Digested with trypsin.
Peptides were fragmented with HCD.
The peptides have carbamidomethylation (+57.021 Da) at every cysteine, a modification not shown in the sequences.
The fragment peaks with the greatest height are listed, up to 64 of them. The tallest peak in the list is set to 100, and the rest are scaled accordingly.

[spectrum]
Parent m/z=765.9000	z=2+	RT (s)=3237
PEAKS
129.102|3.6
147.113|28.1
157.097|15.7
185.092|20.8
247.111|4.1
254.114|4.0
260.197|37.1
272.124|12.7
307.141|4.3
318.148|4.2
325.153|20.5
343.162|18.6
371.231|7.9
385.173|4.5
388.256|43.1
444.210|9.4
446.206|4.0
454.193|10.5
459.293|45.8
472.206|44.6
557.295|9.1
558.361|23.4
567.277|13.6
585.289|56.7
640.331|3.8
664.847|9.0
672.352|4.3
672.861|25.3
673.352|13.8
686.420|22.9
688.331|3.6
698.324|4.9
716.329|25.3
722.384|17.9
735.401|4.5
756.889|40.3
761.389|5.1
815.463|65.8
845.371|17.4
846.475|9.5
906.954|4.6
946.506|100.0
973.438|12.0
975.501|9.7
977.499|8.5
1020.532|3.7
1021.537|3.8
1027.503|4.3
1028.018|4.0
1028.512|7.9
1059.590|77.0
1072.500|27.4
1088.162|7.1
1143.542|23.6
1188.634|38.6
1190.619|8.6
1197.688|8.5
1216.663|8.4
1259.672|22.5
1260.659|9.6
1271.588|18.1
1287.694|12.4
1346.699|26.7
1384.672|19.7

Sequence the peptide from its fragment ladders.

Precursor (2+) at m/z 765.9000: neutral mass 1529.785 Da.

y ions: C-terminus first, starting mass water plus a proton (19.018):
y1 147.113: +128.095 = K
y2 260.197: +113.084 = L/I
y3 388.256: +128.059 = Q
y4 459.293: +71.037 = A
y5 558.361: +99.068 = V
y6 686.420: +128.059 = Q
y7 815.463: +129.043 = E
y8 946.506: +131.043 = M
y9 1059.590: +113.084 = L/I
y10 1188.634: +129.044 = a gap consistent with E
y11 1259.672: +71.038 = A
y12 1346.699: +87.027 = S
Subtracting the last y ion from MH+: 184.09 = a gap (could be P + S, in either order)

b ladder, starting at 1.007 for a proton, read from the N-terminus:
b2 185.092: +184.085 = a gap (could be P + S, in either order)
b3 272.124: +87.032 = S
b4 343.162: +71.038 = A
b5 472.206: +129.044 = a gap consistent with E
b6 585.289: +113.083 = L/I
b7 716.329: +131.040 = M
b8 845.371: +129.042 = E
b9 973.438: +128.067 = Q
b10 1072.500: +99.062 = V
b11 1143.542: +71.042 = A
b12 1271.588: +128.046 = Q
b13 1384.672: +113.084 = L/I
From the last b ion up to MH+ less water: 128.11 = K

Result: <gap 184.085>SA<gap 129.044>LMEQVAQLK, incomplete where a mass is shown. L is written for L/I.

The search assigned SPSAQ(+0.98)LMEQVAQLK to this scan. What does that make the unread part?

The gap of 184.085 is SP, calculated 184.085.
The gap of 129.044 is Q(+0.98), calculated 129.043.
Total: 1529.776 Da calculated, 1529.785 Da from the precursor.

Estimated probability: 0.99
Fragment annotation:
129.10: y1-H2O
147.11: y1
157.10: a2
185.09: b2
254.11: b3-H2O
260.20: y2
272.12: b3
325.15: b4-H2O
343.16: b4
371.23: y3-NH3
385.17: internal-PSAQ(+0.98)
388.26: y3
444.21: a5
454.19: b5-H2O
459.29: y4
472.21: b5
557.30: a6
558.36: y5
567.28: b6-H2O
585.29: b6
664.85: y12-H2O(2+)
686.42: y6
688.33: a7
698.32: b7-H2O
716.33: b7
722.38: y13(2+)
756.89: precursor-H2O(2+)
815.46: y7
845.37: b8
946.51: y8
973.44: b9
1059.59: y9
1072.50: b10
1143.54: b11
1188.63: y10
1259.67: y11
1271.59: b12
1346.70: y12
1384.67: b13